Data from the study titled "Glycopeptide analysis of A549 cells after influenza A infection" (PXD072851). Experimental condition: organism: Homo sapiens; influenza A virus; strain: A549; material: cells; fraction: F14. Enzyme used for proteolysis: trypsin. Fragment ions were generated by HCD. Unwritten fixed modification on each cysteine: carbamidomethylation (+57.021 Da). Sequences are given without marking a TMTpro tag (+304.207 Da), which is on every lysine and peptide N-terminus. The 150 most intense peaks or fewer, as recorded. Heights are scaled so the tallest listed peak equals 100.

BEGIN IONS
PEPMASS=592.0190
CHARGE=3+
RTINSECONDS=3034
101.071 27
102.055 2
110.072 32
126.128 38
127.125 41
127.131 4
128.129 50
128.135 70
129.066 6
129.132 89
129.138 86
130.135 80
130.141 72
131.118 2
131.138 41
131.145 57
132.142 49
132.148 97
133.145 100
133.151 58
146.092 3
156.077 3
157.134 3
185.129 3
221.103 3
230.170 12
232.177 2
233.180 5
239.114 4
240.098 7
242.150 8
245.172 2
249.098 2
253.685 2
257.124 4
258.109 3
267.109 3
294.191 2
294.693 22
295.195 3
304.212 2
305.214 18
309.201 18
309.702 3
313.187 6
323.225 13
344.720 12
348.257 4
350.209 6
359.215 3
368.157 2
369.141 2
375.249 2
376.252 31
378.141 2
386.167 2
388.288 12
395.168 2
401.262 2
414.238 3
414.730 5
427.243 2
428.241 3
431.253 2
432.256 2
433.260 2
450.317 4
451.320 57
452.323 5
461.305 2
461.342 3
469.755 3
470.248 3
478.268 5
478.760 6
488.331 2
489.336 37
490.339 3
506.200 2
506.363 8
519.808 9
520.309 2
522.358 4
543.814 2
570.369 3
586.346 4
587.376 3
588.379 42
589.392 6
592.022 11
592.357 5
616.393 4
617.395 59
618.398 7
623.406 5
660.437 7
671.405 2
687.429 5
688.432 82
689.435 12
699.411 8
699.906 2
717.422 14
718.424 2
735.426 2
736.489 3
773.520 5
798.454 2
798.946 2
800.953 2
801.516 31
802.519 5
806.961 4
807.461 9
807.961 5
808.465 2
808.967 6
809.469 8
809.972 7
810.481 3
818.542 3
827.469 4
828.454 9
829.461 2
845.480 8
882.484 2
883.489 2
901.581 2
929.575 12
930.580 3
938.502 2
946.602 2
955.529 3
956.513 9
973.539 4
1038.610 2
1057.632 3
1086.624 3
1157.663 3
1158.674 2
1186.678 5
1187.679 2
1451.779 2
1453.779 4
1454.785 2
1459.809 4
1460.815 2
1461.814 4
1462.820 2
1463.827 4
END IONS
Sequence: ALQALQQEHK
ID confidence: 99%
Elemental formula: C66[13C]14H134N18[15N]4O22
Monoisotopic mass: 1773.0394 Da
Protein match: Vacuolar protein-sorting-associated protein 25 (VPS25, Q9BRG1)
Taxon: Homo sapiens
Measured neutral mass: 1773.035 Da
Order not shown by the fragments: none
Fragment annotation:
immonium Q: 101.071
immonium E: 102.055
immonium H: 110.072
reporter ion: 126.128
reporter ion: 127.125
reporter ion: 127.131
reporter ion: 128.129
reporter ion: 128.135
reporter ion: 129.132
reporter ion: 129.138
reporter ion: 130.135
reporter ion: 130.141
reporter ion: 131.138
reporter ion: 131.145
reporter ion: 132.142
reporter ion: 132.148
reporter ion: 133.145
reporter ion: 133.151
internal-AL-CO: 157.134
internal-AL: 185.129
internal-EH-CO: 239.114
internal-QE-H2O: 240.098
internal-LQ: 242.150
internal-EH-H2O: 249.098
internal-QQ: 257.124
internal-QE: 258.109
internal-EH: 267.109
y2++: 294.693
y2++ M+1: 295.195
tag ion: 305.214
internal-LQA: 313.187
a1: 348.257
y3-H2O++: 350.209
y3++: 359.215
internal-QQE-H2O: 368.157
b1: 376.252
internal-QQE: 386.167
internal-QEH: 395.168
y4-H2O++: 414.238
y4-NH3++: 414.730
y1: 451.320
y1 M+1: 452.323
a2: 461.342
y5-H2O++: 478.268
y5-NH3++: 478.760
b2: 489.336
b2 M+1: 490.339
y6++: 543.814
y2-H2O: 570.369
parent-NH3+++: 586.346
y2: 588.379
parent+++: 592.022
parent+++ M+1: 592.357
b3: 617.395
b3 M+1: 618.398
a4: 660.437
b4-NH3: 671.405
b4: 688.432
b4 M+1: 689.435
y3-H2O: 699.411
y3: 717.422
y3 M+1: 718.424
a5: 773.520
b5: 801.516
b5 M+1: 802.519
y4-H2O: 827.469
y4-NH3: 828.454
y4-NH3 M+1: 829.461
y4: 845.480
a6: 901.581
b6: 929.575
b6 M+1: 930.580
y5-H2O: 955.529
y5-NH3: 956.513
y5: 973.539
b7: 1057.632
y6: 1086.624
y7: 1157.663
a8: 1158.674
b8: 1186.678
b8 M+1: 1187.679